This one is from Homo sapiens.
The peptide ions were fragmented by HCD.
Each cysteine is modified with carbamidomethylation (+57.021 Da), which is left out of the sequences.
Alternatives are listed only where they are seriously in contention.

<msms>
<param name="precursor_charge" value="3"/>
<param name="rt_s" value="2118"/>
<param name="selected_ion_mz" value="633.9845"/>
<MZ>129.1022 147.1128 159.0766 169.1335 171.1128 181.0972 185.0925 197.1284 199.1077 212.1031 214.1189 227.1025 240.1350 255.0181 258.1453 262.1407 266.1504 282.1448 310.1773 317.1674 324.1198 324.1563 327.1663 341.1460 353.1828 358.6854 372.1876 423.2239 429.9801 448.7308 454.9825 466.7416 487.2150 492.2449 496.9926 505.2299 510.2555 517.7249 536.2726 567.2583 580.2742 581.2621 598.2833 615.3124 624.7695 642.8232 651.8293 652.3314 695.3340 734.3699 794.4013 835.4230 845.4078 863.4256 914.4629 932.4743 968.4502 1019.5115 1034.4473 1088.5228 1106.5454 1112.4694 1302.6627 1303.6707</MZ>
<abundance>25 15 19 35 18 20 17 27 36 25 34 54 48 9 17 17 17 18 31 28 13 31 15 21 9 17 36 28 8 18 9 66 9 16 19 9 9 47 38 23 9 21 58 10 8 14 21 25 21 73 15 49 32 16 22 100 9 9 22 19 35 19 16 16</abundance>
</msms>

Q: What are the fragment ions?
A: 129.10 [y_1-H2O], 147.11 [y_1], 159.08 [b_2], 169.13 [int PV-CO], 171.11 [int PT-CO], 181.10 [int PT-H2O], 185.09 [int SP], 197.13 [int PV], 199.11 [int PT], 212.10 [int NP], 214.12 [int VN], 227.10 [int PE], 240.14 [b_3-H2O], 258.15 [b_3], 310.18 [y_2], 317.17 [y_5 2+], 324.16 [int PEP], 341.15 [int NPE], 358.69 [y_6-H2O 2+], 372.19 [b_4], 423.22 [int PEPV], 466.74 [y_8 2+], 510.26 [y_9 2+], 536.27 [y_4], 580.27 [b_6-H2O], 581.26 [b_6-NH3], 598.28 [b_6], 615.31 [y_5-H2O], 642.82 [y_12-H2O 2+], 651.83 [y_12 2+], 652.33 [y_12 2+ iso1], 695.33 [b_7], 734.37 [y_6], 794.40 [b_8], 835.42 [y_7], 863.43 [b_9-H2O], 914.46 [y_8-H2O], 932.47 [y_8], 1019.51 [y_9], 1088.52 [y_10-H2O], 1106.55 [y_10], 1302.66 [y_12], 1303.67 [y_12 iso1]

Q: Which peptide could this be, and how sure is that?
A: ASVNPEPVSSPTTPPEYK
Confidence: firm, 99%
Lower-ranked matches: none

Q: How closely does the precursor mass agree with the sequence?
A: Calculation gives m/z 633.9827, hence an error of +2.9 ppm.